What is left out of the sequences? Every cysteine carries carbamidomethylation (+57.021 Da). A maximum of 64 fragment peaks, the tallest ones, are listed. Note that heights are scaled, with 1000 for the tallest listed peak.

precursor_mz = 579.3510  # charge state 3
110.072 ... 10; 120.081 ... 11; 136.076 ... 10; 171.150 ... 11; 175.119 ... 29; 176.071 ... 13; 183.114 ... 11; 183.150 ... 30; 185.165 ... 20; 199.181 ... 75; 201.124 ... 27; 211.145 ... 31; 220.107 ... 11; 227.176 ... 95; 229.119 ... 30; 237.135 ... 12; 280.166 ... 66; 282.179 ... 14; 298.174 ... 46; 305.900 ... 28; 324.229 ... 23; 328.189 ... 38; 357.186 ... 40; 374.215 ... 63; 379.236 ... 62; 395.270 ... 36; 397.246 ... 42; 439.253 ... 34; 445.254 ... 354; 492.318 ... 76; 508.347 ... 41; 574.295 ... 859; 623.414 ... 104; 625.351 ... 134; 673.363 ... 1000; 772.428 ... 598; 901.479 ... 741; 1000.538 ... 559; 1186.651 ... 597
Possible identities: {"LLLPLSVVEVVEAQAR": "near certain, 98%"}
Modifications: none | Chemical formula: C79H138N20O23 | Monoisotopic mass: 1735.0244 Da | Error: +3.9 ppm | Backbone bonds with an ion: 10 of 15 | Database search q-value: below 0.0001 | Order not fixed by the main ion series: L3-L5, S6-V7, Q14-A15
Ions assigned:
y1: 175.119
internal LS-H2O: 183.114
internal LP-CO: 183.150
a2: 199.181
internal LS: 201.124
internal LP: 211.145
b2: 227.176
internal VE: 229.119
internal PLS-H2O: 280.166
internal PLS: 298.174
internal LLP: 324.229
internal VVE: 328.189
y3-NH3: 357.186
y3: 374.215
internal PLSV: 397.246
y4: 445.254
y5: 574.295
y6: 673.363
y7: 772.428
y8: 901.479
y9: 1000.538
y11: 1186.651

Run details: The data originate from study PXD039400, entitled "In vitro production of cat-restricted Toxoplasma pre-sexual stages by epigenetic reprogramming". Organisms in this study: Homo sapiens and Toxoplasma gondii RH. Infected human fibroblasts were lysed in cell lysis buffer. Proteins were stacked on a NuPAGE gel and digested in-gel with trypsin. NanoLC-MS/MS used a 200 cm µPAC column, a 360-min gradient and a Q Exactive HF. Digest: trypsin. Instrument = Q Exactive HF.